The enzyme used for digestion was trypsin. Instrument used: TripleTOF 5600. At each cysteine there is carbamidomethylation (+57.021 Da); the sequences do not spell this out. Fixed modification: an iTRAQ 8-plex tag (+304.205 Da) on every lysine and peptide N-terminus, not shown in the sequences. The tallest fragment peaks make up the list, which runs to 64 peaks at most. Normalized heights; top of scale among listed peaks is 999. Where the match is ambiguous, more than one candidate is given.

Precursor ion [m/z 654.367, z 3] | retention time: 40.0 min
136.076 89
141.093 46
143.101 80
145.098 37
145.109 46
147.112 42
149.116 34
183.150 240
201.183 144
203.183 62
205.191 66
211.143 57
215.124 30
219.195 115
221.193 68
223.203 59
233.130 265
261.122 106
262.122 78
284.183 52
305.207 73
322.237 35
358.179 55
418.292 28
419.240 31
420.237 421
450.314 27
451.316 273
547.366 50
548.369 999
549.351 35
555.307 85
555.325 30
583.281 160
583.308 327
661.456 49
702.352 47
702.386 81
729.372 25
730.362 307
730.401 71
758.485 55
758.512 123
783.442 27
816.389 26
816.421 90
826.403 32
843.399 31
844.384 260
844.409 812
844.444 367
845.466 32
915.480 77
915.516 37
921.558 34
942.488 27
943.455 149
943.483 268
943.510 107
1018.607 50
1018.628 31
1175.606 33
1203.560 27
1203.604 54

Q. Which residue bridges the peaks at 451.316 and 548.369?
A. Difference 97.053, in line with proline (P) (residue mass 97.053).

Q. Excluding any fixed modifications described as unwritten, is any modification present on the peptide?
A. None to report.

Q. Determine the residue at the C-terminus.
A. Lysine, symbol K.

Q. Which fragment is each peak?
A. 451.32 = y1 +K | 548.37 = y2 +P | 661.46 = y3 +L | 758.51 = y4 +P | 921.56 = y5 +Y | 1018.63 = y6 +P | 420.24 = b1 +D | 583.31 = b2 +Y | 730.36 = b3 +F | 844.41 = b4 +N | 943.48 = b5 +V | 1203.60 = b7 +PY | 826.40 = b4-H2O | 555.31 = a2 | 702.39 = a3 | 816.42 = a4 | 1175.61 = a7 | 183.15 = PL-CO internal | 211.14 = PL internal | 233.13 = PY-CO internal | 261.12 = PY internal | 358.18 = PYP internal | 136.08 = Y immonium

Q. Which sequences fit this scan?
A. DYFNVPYPLPK
Estimated confidence: very high, 99%